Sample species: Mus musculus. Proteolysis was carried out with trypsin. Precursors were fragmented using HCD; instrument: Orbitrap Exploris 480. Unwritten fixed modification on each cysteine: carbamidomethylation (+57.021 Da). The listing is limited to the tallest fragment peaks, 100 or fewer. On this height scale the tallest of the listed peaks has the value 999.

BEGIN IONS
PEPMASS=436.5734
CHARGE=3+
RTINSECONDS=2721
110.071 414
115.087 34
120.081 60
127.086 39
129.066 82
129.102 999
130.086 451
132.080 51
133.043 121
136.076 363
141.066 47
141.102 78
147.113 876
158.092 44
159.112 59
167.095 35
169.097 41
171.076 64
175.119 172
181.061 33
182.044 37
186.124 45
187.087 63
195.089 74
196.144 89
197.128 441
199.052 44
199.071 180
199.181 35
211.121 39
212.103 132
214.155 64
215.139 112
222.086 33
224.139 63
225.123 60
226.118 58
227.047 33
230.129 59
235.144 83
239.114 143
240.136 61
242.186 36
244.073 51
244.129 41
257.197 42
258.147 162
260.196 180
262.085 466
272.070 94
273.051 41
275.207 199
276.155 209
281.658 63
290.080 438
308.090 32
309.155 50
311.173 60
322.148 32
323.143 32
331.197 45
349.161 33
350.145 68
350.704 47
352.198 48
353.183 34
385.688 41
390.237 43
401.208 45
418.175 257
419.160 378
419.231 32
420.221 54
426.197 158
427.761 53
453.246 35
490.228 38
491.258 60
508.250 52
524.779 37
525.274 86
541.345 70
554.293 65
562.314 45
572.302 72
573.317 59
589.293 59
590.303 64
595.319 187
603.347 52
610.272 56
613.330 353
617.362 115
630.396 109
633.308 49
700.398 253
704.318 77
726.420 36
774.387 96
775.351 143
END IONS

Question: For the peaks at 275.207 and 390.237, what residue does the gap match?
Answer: Difference 115.030, in line with aspartate (D) (residue mass 115.027).

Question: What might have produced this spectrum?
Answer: QLQTHPNVDKK (confidence 0.99)

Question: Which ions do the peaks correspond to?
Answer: 110.071 (immonium H), 129.102 (y1-H2O), 130.086 (y1-NH3), 147.113 (y1), 214.155 (a2), 224.139 (b2-H2O), 225.123 (b2-NH3), 257.197 (y2-H2O), 275.207 (y2), 311.173 (internal PNV), 349.161 (internal HPN), 350.704 (y6 2+), 352.198 (b3-H2O), 353.183 (b6 2+), 390.237 (y3), 401.208 (b7-H2O 2+), 419.231 (y7 2+), 426.197 (internal PNVD), 453.246 (b4-H2O), 508.250 (b9-H2O 2+), 524.779 (y9-H2O 2+), 525.274 (y9-NH3 2+), 554.293 (internal PNVDK), 572.302 (b10-H2O 2+), 590.303 (b5-H2O), 603.347 (y5), 700.398 (y6)

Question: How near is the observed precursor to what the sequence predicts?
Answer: Theoretical m/z 436.5737; mass error -0.7 ppm.

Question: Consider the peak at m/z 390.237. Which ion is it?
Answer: The ion at m/z 390.237 is y3, corresponding to the last 3 residues (DKK), charge 1+.